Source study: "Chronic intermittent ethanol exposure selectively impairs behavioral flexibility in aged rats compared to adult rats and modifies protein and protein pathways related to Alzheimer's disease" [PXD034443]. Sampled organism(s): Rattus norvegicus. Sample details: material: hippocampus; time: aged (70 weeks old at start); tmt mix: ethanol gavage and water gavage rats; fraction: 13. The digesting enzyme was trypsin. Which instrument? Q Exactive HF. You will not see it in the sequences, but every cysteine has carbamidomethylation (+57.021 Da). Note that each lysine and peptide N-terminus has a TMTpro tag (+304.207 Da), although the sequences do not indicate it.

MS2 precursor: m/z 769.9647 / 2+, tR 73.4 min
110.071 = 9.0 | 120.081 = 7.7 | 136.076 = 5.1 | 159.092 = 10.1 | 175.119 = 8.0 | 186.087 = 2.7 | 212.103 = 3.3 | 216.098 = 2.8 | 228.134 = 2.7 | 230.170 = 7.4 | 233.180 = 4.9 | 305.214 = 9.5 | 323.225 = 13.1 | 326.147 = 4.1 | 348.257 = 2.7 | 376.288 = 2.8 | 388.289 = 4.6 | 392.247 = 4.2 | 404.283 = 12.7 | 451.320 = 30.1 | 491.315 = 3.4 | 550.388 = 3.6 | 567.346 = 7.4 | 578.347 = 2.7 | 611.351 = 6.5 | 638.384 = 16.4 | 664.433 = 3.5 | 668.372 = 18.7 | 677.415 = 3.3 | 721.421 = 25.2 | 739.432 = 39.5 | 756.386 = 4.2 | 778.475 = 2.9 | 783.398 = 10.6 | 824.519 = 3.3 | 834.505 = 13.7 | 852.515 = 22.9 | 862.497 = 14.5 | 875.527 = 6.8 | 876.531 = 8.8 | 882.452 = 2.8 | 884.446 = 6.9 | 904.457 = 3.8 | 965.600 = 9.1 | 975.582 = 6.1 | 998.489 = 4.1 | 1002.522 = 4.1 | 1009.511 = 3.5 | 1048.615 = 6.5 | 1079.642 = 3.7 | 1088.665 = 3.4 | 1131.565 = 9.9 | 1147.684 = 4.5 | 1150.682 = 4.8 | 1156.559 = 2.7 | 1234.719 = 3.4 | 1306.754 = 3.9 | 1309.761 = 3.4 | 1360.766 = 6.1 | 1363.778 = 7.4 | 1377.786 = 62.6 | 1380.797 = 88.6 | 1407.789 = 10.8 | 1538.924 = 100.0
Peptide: SVSVQGIIIYR, 0.90
Modified residues: only the fixed ones; Matched intensity: 25%; Source protein: ADP/ATP translocase 1 (Slc25a4, Q05962); Taxon: Rattus norvegicus; Neutral mass: 1537.915 Da
Annotation:
- 175.119: y1
- 1048.615: y9
- 1147.684: y10
- 392.247: b1
- 491.315: b2
- 578.347: b3
- 677.415: b4
- 862.497: b6
- 975.582: b7
- 1088.665: b8
- 834.505: a6
- 1538.924: p
- 136.076: immonium Y
- 305.214: intact tag